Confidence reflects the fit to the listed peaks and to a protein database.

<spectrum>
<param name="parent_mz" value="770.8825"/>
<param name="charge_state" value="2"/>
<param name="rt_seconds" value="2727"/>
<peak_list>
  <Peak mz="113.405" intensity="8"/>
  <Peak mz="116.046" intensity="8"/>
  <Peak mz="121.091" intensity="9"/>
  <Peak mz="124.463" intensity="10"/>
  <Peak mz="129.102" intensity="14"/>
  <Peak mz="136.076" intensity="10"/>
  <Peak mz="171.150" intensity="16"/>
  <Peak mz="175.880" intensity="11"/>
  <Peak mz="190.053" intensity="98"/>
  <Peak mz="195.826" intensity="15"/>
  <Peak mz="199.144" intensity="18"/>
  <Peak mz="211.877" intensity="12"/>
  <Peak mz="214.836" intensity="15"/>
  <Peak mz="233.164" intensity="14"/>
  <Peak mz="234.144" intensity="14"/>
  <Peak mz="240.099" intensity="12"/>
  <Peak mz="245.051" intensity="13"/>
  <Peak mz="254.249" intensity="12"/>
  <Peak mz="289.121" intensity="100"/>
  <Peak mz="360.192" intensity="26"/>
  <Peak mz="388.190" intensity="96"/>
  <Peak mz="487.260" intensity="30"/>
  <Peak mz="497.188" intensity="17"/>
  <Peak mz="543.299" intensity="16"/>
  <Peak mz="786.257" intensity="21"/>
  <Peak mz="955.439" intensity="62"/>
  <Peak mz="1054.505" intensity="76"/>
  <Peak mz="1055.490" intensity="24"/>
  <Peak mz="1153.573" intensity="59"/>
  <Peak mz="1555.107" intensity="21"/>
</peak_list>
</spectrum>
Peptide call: (ac)-M(ox)VVVVSDDYLQSK - 99%
Modifications: acetylation on the N-terminus and oxidation on M1
Molecular formula: C67H109N15O24S
Share of listed intensity explained: 72%
Source protein: Myeloid differentiation primary response protein MyD88 (MYD88, Q99836)
Protein positions: 219-231
Measured neutral mass: 1539.750 Da
Order not fixed by the main ion series: S6-Q11, S12-K13
Ion assignments: y1-H2O = 129.102 | immonium Y = 136.076 | int. VV-CO = 171.150 | b1 = 190.053 | int. VV = 199.144 | y2 = 234.144 | b2 = 289.121 | a3 = 360.192 | b3 = 388.190 | b4 = 487.260 | y8 = 955.439 | y9 = 1054.505 | y10 = 1153.573

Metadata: The specimen is from Homo sapiens. Proteins were digested with trypsin. Peptide fragmentation: HCD.